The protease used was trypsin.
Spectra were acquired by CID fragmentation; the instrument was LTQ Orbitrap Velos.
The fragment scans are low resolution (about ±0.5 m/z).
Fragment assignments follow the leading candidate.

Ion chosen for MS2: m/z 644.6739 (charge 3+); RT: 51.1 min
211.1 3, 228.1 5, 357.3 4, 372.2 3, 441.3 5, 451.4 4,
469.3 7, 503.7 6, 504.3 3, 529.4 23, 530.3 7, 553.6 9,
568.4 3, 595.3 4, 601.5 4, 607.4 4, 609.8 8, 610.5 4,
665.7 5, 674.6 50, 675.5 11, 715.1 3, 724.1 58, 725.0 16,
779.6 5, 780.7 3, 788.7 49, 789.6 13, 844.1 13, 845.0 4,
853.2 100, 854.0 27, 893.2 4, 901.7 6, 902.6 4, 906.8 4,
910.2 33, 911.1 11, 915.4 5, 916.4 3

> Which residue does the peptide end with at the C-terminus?
It is lysine (K).

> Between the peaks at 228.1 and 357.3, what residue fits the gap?
A gap of 129.2 fits glutamate (E), residue mass 129.0.

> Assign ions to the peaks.
| m/z | ion |
|---|---|
| 372.2 | y3 |
| 503.7 | y8^2+ |
| 553.6 | y9^2+ |
| 609.8 | y10^2+ |
| 674.6 | y11^2+ |
| 724.1 | y12^2+ |
| 788.7 | y13^2+ |
| 853.2 | y14^2+ |
| 910.2 | y15^2+ |
| 228.1 | b2 |
| 357.3 | b3 |
| 844.1 | y14-H2O^2+ |
| 211.1 | b2-NH3 |
| 469.3 | b4-NH3 |

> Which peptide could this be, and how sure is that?
LNEEVEIVGYREEPKK
Probability: 0.99

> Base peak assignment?
For m/z 853.2, the assignment is y14^2+: the last 14 residues (EEVEIVGYREEPKK), charge 2+.

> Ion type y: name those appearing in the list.
y3, y8, y9, y10, y11, y12, y13, y14 and y15.